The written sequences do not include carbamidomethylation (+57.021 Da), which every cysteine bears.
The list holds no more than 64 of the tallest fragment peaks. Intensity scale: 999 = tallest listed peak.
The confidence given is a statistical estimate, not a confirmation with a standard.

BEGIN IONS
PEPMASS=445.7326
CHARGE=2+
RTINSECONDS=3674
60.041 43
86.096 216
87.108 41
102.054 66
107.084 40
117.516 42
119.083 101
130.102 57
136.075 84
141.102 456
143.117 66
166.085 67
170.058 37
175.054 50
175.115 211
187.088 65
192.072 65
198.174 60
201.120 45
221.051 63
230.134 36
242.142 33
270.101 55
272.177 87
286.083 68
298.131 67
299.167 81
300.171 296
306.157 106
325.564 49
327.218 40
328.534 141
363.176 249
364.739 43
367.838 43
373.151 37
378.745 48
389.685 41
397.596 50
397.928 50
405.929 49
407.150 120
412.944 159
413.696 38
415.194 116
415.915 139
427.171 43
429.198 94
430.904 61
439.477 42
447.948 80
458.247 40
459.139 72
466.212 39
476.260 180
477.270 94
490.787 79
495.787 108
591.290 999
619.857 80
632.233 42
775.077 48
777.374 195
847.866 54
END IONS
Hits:
1. LWDIGMR, probability 99%
Modifications: none; Chemical formula: C40H63N11O10S; Monoisotopic mass: 889.4480 Da; Error: +3.0 ppm; Matched intensity: 41%; Bonds covered: 6 of 6; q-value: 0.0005; Source protein: WD repeat-containing protein 61 (L484_027335, W9QJV4); Measured neutral mass: 889.451 Da; Residues whose order the peaks leave open: none
Fragment annotation: 175.12 y1, 306.16 y2, 363.18 y3, 476.26 y4, 591.29 y5, 777.37 y6, 300.17 b2, 415.19 b3, 272.18 a2, 86.10 L/I immonium

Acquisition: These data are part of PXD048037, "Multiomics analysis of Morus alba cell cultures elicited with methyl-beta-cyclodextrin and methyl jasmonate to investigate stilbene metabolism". The specimen is from Morus alba. Experimental condition: material: suspension culture cells; extract: total protein, phenol extraction, tryptic digest. Enzymatic digestion was performed using trypsin. Precursors were fragmented using CID; instrument: 6550 iFunnel Q-TOF LC/MS.